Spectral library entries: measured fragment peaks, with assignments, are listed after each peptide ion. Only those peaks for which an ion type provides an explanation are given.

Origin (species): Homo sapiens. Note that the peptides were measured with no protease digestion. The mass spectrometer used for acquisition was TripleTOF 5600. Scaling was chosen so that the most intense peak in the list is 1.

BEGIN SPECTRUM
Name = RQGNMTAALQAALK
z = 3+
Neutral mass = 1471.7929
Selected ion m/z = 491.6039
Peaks
(342.1830 0.187) b3
(402.2610 0.250) y4
(456.2320 1.000) b4
(530.3250 0.598) y5
(559.2820 0.251) a5
(587.2720 0.753) b5
(643.4100 0.492) y6
(660.3270 0.183) a6
(670.3160 0.573) b6-H2O
(688.3300 0.193) b6
(714.4530 0.785) y7
(731.3600 0.193) a7
(741.3350 0.192) b7-H2O
(759.3580 0.258) b7
(785.4880 0.783) y8
(830.4080 0.429) b8
(1298.6500 0.229) y13-H2O
END SPECTRUM
Match confidence: 99%